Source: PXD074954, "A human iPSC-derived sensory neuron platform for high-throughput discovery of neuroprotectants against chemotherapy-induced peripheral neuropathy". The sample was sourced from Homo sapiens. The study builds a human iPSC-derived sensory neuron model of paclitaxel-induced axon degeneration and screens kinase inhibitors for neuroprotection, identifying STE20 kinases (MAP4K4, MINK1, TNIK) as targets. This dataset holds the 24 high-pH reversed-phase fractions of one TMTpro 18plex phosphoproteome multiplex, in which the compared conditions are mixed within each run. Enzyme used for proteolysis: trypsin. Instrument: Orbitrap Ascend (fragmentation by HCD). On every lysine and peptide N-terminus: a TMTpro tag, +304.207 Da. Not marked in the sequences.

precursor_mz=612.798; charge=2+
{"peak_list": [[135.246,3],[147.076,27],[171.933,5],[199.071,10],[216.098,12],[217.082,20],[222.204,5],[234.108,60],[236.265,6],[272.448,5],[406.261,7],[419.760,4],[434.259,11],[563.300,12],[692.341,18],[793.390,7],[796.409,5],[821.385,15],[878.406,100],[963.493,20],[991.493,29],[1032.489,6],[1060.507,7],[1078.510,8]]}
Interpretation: EEEEGISQ
Chance of being right: 0.50
Alternative assignments: EEEEGLSQ, 0.50
I/L variants: identical fragment masses.
Observed mass: 1223.581 Da
Identified fragments under the best match: 147.076 y1, 234.108 y2, 434.259 b1, 563.300 b2, 692.341 b3, 821.385 b4, 878.406 b5, 991.493 b6, 216.098 y2-H2O, 217.082 y2-NH3, 1060.507 b7-H2O, 406.261 a1, 793.390 a4, 963.493 a6